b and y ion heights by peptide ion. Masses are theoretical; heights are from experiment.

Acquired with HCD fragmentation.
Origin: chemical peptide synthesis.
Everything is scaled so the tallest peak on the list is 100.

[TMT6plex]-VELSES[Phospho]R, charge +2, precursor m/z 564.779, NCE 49
-----
175.119 = 69 "y1"
329.239 = 42 "b1"
458.281 = 100 "b2"
571.365 = 24 "b3"
658.397 = 8 "b4"
-----

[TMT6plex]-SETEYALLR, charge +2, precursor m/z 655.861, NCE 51
-----
175.119 = 87 "y1"
288.203 = 12 "y2"
317.202 = 20 "b1"
401.287 = 4 "y3"
446.245 = 43 "b2"
472.324 = 4 "y4"
547.292 = 39 "b3"
635.388 = 5 "y5"
676.335 = 100 "b4"
839.398 = 22 "b5"
910.436 = 4 "b6"
-----

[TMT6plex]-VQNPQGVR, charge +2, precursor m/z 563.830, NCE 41
-----
175.119 = 93 "y1"
329.239 = 47 "b1"
331.209 = 9 "y3"
457.297 = 47 "b2"
556.320 = 42 "y5"
571.340 = 100 "b3"
670.363 = 17 "y6"
796.451 = 14 "b5"
798.422 = 50 "y7"
853.473 = 29 "b6"
-----

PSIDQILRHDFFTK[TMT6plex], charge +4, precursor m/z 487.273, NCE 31
-----
185.092 = 10 "b2"
239.165 = 7 "y2++"
298.176 = 1 "b3"
312.700 = 3 "y3++"
376.276 = 59 "y1"
392.544 = 31 "b10+++"
413.203 = 10 "b4"
441.567 = 9 "b11+++"
462.269 = 4 "b8++"
477.323 = 100 "y2"
490.589 = 2 "b12+++"
512.277 = 2 "y6++"
530.799 = 5 "b9++"
541.262 = 7 "b5"
550.305 = 1 "y11+++"
588.000 = 2 "y12+++"
588.312 = 82 "b10++"
590.327 = 4 "y7++"
617.010 = 10 "y13+++"
624.392 = 39 "y3"
646.869 = 16 "y8++"
654.346 = 2 "b6"
661.846 = 26 "b11++"
703.411 = 5 "y9++"
735.380 = 4 "b12++"
767.430 = 4 "b7"
771.460 = 8 "y4"
824.954 = 13 "y11++"
886.487 = 2 "y5"
923.531 = 4 "b8"
-----

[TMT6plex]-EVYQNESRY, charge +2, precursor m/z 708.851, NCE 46
-----
182.081 = 4 "y1"
338.182 = 6 "y2"
359.213 = 100 "b1"
425.214 = 28 "y3"
458.281 = 86 "b2"
554.257 = 3 "y4"
621.345 = 49 "b3"
668.300 = 3 "y5"
749.403 = 23 "b4"
796.358 = 9 "y6"
863.446 = 8 "b5"
959.422 = 4 "y7"
992.489 = 3 "b6"
1058.490 = 6 "y8"
1079.521 = 4 "b7"
-----

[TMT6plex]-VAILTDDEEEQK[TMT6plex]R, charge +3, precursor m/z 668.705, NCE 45
-----
175.119 = 55 "y1"
266.692 = 2 "y2++"
329.239 = 68 "b1"
330.721 = 6 "y3++"
395.243 = 7 "y4++"
400.276 = 100 "b2"
459.764 = 5 "y5++"
513.360 = 59 "b3"
524.285 = 10 "y6++"
532.377 = 3 "y2"
581.799 = 3 "y7++"
626.444 = 18 "b4"
660.435 = 5 "y3"
727.492 = 2 "b5"
746.378 = 3 "y10++"
789.478 = 4 "y4"
802.920 = 2 "y11++"
842.518 = 4 "b6"
918.521 = 2 "y5"
957.545 = 6 "b7"
1047.563 = 3 "y6"
1162.590 = 2 "y7"
1378.665 = 1 "y9"
-----

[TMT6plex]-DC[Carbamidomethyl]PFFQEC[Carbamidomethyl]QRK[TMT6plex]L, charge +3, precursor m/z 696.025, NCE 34
-----
345.197 = 100 "b1"
387.263 = 15 "y4++"
467.279 = 53 "y5++"
489.360 = 30 "y2"
505.228 = 93 "b2"
595.829 = 14 "y7++"
669.364 = 12 "y8++"
742.898 = 10 "y9++"
749.349 = 68 "b4"
791.424 = 74 "y10++"
799.358 = 14 "b10++"
871.439 = 95 "y11++"
896.417 = 39 "b5"
933.550 = 9 "y5"
1024.476 = 16 "b6"
1153.519 = 10 "b7"
-----

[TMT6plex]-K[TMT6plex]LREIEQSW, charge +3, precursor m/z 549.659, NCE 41
-----
205.097 = 68 "y1"
292.129 = 23 "y2"
294.218 = 7 "b1++"
350.760 = 6 "b2++"
428.810 = 14 "b3++"
493.332 = 26 "b4++"
549.874 = 14 "b5++"
587.428 = 7 "b1"
614.395 = 100 "b6++"
678.424 = 33 "b7++"
721.940 = 7 "b8++"
1227.782 = 6 "b6"
-----

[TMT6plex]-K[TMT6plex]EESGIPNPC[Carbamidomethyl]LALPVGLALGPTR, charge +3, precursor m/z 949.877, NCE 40
-----
175.119 = 5 "y1"
358.739 = 3 "b2++"
373.219 = 2 "y3"
423.260 = 6 "b3++"
430.241 = 8 "y4"
466.776 = 7 "b4++"
495.287 = 46 "b5++"
543.325 = 5 "y5"
551.829 = 36 "b6++"
587.428 = 8 "b1"
600.355 = 6 "b7++"
614.362 = 6 "y6"
657.377 = 33 "b8++"
705.903 = 3 "b9++"
716.471 = 6 "b2"
727.446 = 3 "y7"
784.468 = 16 "y8"
785.919 = 5 "b10++"
842.461 = 2 "b11++"
845.513 = 9 "b3"
877.979 = 2 "b12++"
883.536 = 7 "y9"
932.545 = 10 "b4"
980.589 = 100 "y10"
989.567 = 51 "b5"
1093.673 = 22 "y11"
1102.651 = 44 "b6"
1164.710 = 27 "y12"
1277.794 = 14 "y13"
1286.732 = 1 "b21++"
1313.747 = 17 "b8"
1437.825 = 5 "y14"
1534.877 = 12 "y15"
1648.920 = 1 "y16"
1745.973 = 3 "y17"
-----

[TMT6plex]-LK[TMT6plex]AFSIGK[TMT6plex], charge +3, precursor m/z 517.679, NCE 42
-----
343.254 = 41 "b1"
350.760 = 59 "b2++"
376.276 = 89 "y1"
386.278 = 37 "b3++"
433.297 = 100 "y2"
459.812 = 39 "b4++"
503.328 = 72 "b5++"
546.381 = 65 "y3"
559.871 = 12 "b6++"
604.892 = 35 "y7++"
633.413 = 66 "y4"
700.512 = 11 "b2"
771.549 = 10 "b3"
780.482 = 39 "y5"
851.519 = 35 "y6"
918.618 = 17 "b4"
1005.650 = 11 "b5"
-----

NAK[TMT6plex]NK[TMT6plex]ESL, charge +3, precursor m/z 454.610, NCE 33
-----
132.102 = 30 "y1"
186.087 = 37 "b2"
219.134 = 43 "y2"
272.176 = 25 "b3++"
507.827 = 71 "b5++"
543.345 = 27 "b3"
572.348 = 55 "b6++"
588.871 = 100 "y6++"
615.864 = 12 "b7++"
624.390 = 29 "y7++"
705.434 = 25 "y4"
819.477 = 30 "y5"
-----